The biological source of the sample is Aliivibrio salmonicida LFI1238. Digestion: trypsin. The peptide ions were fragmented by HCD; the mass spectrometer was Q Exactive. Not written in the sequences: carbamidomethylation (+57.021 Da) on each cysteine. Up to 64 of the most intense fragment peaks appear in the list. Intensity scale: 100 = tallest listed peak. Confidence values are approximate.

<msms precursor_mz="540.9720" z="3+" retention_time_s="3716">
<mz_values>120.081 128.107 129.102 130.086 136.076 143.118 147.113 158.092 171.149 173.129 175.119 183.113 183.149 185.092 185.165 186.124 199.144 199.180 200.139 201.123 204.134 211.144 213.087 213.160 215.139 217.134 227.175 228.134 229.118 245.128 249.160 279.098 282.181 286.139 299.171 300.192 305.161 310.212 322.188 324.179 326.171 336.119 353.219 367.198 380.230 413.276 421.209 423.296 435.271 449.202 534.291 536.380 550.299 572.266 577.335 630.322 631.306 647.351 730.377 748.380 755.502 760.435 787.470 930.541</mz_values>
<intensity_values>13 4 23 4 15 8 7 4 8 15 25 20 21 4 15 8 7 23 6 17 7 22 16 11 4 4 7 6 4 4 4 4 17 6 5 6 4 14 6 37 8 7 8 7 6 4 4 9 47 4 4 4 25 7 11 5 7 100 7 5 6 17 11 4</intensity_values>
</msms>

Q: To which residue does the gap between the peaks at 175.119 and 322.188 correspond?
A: The gap is 147.069, which matches phenylalanine (F), residue mass 147.068.

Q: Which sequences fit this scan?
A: VTVIYDGILPDLFR (near certain, 99%)

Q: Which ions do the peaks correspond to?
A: 120.081 is immonium F, 136.076 is immonium Y, 158.092 is y1-17, 173.129 is a2, 175.119 is y1, 183.113 is b2-18, 183.149 is internal LP-28, 185.092 is internal PD-28, 185.165 is internal VI-28, 199.180 is internal IL-28, 201.123 is b2, 211.144 is internal LP, 213.087 is internal PD, 213.160 is internal VI, 227.175 is internal IL, 229.118 is internal DL, 279.098 is internal YD, 282.181 is b3-18, 286.139 is internal DGI, 300.192 is b3, 305.161 is y2-17, 322.188 is y2, 324.179 is y5^2, 326.171 is internal LPD, 336.119 is internal YDG, 413.276 is b4, 435.271 is y3, 449.202 is internal IYDG, 550.299 is y4, 630.322 is y5-17, 647.351 is y5, 730.377 is b7-18, 760.435 is y6, 930.541 is y8

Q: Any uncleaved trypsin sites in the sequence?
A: None.

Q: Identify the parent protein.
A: Cytochrome c-type biogenesis protein CcmE (ccmE, B6EJ35), residues 90 to 103.

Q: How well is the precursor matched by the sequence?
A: A theoretical m/z of 540.9714 puts the error at +1.2 ppm.